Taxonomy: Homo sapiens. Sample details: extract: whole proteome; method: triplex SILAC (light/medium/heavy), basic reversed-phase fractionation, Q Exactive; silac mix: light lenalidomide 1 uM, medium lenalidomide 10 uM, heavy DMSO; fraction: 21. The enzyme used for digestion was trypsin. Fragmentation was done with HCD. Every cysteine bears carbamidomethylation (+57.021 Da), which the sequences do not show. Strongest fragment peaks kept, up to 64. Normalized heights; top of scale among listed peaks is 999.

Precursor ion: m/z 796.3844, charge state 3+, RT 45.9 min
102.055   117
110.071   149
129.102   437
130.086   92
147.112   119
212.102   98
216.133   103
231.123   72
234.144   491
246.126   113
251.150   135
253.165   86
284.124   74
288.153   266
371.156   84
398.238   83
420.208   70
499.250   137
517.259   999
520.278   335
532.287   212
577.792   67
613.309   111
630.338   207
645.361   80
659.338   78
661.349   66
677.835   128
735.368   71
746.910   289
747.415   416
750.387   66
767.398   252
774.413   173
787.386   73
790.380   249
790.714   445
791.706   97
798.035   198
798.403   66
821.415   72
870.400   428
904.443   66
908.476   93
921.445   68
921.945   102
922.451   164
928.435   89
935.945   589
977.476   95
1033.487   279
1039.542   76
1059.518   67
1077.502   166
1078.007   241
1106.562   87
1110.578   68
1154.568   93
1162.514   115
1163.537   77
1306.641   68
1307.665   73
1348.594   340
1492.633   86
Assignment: LRFDIEGSDEADGSKHLPGESK, near certain, 99%
Modifications: none
Formula: C101H159N29O38
Monoisotopic mass: 2386.1401 Da
Intensity explained: 71%
Bond coverage: 14 of 21
Taxon: Homo sapiens
Measured neutral mass: 2386.131 Da
Fragment assignments: 517.259: y5, 935.945: b17++, 234.144: y2, 790.714: p-NH3+++, 129.102: y1-H2O, 870.400: b16-H2O++, 1348.594: b12, 520.278: y10++, 1033.487: b9, 767.398: y7, 790.380: p-H2O+++, 1078.007: b20++ M+1, 532.287: b4, 630.338: y6, 774.413: b6, 1077.502: b20++, 110.071: imm(H), 499.250: y5-H2O, 251.150: HL internal, 677.835: y13++, 147.112: y1, 102.055: imm(E), 1162.514: b10, 613.309: y12++, 216.133: y2-H2O, 1154.568: y11, 130.086: y1-NH3, 928.435: y18++, 253.165: b2-NH3, 1492.633: b14, 371.156: PGES internal, 645.361: b5, 1039.542: y10, 284.124: PGE internal, 420.208: y4, 577.792: y11++